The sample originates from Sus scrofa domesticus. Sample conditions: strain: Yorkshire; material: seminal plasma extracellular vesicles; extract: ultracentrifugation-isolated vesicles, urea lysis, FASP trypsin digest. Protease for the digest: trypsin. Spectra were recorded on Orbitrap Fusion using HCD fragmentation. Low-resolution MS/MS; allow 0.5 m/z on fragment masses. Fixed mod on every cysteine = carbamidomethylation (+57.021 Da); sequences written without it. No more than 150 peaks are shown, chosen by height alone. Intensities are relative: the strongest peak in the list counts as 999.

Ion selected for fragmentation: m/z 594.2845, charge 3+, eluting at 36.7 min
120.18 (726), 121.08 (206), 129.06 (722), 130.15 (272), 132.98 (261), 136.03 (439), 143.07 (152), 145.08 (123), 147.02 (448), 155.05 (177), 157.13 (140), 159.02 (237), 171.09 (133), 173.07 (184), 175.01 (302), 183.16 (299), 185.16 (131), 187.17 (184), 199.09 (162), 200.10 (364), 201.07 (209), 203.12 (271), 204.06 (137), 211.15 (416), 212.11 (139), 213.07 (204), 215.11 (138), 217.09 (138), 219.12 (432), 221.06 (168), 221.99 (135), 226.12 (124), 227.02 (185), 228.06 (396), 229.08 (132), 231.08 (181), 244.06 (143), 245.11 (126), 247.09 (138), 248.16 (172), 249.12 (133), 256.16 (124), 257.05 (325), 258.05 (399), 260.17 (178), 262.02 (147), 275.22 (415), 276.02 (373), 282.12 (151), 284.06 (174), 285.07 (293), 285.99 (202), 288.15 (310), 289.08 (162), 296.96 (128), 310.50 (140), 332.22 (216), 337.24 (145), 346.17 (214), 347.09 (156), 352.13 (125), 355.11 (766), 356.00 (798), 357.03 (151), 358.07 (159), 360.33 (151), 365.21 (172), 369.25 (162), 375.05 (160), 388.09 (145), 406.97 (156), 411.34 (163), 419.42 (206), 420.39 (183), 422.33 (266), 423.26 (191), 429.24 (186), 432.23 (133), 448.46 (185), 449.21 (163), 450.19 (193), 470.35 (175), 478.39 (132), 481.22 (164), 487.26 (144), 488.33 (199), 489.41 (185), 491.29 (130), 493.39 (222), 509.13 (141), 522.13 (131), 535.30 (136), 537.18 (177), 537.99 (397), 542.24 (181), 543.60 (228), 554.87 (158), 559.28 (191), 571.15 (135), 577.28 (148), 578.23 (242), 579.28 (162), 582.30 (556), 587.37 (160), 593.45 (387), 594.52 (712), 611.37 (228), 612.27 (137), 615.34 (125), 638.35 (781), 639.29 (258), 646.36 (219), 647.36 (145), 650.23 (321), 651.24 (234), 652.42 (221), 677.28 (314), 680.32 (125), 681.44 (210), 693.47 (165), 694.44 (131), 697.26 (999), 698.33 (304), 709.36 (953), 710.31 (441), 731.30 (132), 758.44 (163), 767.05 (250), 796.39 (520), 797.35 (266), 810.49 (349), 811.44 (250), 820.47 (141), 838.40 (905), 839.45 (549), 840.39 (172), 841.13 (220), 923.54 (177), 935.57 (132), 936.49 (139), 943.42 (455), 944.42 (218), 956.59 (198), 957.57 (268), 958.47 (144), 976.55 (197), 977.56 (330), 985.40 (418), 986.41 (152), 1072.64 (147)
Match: ARPPSEAEFVDCFQK - 0.99
PTMs: only the fixed ones | Chemical formula: C78H117N21O25S | Precursor mass error: +3.7 ppm | Intensity explained: 33% | Cleavages seen: 9 of 14 | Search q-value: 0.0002 | Precursor neutral mass: 1779.832 Da | Order taken from the database: A1-R2, P3-E6, C12-F13
Matched peaks:
120.18: immonium F
129.06: y1-H2O
147.02: y1
200.10: a2
228.06: b2
275.22: y2
355.11: b7 2+
422.33: y3 or b4
491.29: b5-H2O
493.39: b9 2+
582.30: y4
638.35: b6
639.29: b6 iso1
680.32: y11 2+ or b12 2+
697.26: y5
698.33: y5 iso1
709.36: b7
710.31: b7 iso1
796.39: y6
797.35: y6 iso1
838.40: b8
839.45: b8 iso1
943.42: y7
944.42: y7 iso1
985.40: b9
986.41: b9 iso1